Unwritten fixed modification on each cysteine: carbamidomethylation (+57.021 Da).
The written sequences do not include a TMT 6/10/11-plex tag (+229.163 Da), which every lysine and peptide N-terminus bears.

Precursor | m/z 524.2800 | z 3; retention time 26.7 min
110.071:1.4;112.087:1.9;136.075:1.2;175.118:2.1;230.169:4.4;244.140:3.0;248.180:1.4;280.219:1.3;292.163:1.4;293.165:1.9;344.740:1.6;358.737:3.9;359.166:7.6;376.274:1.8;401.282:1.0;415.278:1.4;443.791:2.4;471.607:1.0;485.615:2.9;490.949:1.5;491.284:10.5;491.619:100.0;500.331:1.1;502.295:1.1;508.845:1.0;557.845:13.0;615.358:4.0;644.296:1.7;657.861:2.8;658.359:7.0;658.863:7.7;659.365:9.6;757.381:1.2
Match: KELGLDDS(ph)R
Estimated probability: 0.99
Elemental formula: C58[13C]8H114N15[15N]2O24P
Calculated mass: 1569.8169 Da
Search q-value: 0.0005
Species: Danio rerio
Observed mass: 1569.818 Da
Stretches of unproven order: K1-E2
Assignments:
112.087  immonium R-NH3
175.118  y1
230.169  cleaved tag
244.140  y2-H3PO4
358.737  b2^2
359.166  y3-H3PO4
415.278  b3^2
443.791  b4^2
491.619  prec-H3PO4^3
500.331  b5^2
557.845  b6^2
615.358  b7^2
644.296  y6-H3PO4
757.381  y7-H3PO4

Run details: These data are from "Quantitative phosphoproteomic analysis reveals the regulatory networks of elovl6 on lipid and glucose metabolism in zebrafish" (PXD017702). Biological source: Danio rerio. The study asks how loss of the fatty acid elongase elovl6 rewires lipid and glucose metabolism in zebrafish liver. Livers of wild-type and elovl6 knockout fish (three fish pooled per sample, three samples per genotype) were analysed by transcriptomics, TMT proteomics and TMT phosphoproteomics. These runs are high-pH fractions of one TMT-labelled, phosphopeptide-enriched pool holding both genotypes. Recorded for this sample: material: liver; extract: IMAC phosphopeptide enrichment; tmt mix: wild type and elovl6 knockout livers. The digestion used trypsin. The measurements used Q Exactive Plus as the mass spectrometer and HCD for fragmentation.